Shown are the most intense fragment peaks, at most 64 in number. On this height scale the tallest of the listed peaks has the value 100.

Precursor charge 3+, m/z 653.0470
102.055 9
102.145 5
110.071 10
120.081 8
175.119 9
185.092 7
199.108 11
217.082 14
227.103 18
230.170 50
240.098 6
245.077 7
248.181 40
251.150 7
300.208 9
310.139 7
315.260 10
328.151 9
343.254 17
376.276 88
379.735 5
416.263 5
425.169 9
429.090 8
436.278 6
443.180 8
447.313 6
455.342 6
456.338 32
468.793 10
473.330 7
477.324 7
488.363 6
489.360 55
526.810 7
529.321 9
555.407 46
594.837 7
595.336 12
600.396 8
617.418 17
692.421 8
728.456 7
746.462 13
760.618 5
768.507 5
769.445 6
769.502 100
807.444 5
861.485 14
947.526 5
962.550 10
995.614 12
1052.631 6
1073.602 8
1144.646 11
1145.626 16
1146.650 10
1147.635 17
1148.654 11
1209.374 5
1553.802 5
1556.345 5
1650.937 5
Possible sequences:
#1 (+229.16)-LLVVDPETDEQLK(+229.16) (99%)
PTMs: a TMT 6/10/11-plex tag on the N-terminus and a TMT 6/10/11-plex tag on K13
Matched intensity: 60%
Cleavages seen: 9 of 12
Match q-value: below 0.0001
Protein's organism: Rattus norvegicus
Observed mass: 1956.119 Da
Order not fixed by the main ion series: V4-D5, P6-T8
Fragment matches:
* 102.055 = immonium E
* 199.108 = PE-28 internal
* 217.082 = TD internal
* 227.103 = PE internal
* 230.170 = whole tag
* 245.077 = DE internal
* 310.139 = PET-18 internal
* 315.260 = a1
* 328.151 = PET internal
* 343.254 = b1
* 376.276 = y1
* 443.180 = DPET internal
* 456.338 = b2
* 489.360 = y2
* 555.407 = b3
* 600.396 = y3-17
* 617.418 = y3
* 728.456 = y4-18
* 746.462 = y4
* 769.502 = b5
* 861.485 = y5

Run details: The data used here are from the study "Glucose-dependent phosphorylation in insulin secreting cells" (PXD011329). Origin (species): Rattus norvegicus. The study asks how glucose stimulation changes protein phosphorylation and kinase activity over time in insulin-secreting rat beta-cells. INS-1E cells were exposed to high glucose (16.7 mM) or kept at low glucose (2.5 mM) for 5, 30 and 60 min. Samples were TMT10plex-multiplexed, so each run holds several conditions, and both phospho-enriched and non-enriched fractions were analysed. RIPA lysis, TCEP reduction, iodoacetamide alkylation, methanol/chloroform precipitation, trypsin/LysC digestion, TMT10plex labelling and pooling, TiO2 phosphopeptide enrichment; nano RP-LC MS/MS on an LTQ Orbitrap Elite with C18 PepMap columns. Conditions of this sample: strain: INS-1E; material: cell lysate; medium: Krebs-Ringer bicarbonate HEPES buffer; multiplexed conditions: high glucose 16.7 mM and low glucose 2.5 mM at 5, 30 and 60 min. Digestion: trypsin. Source instrument: LTQ Orbitrap Elite.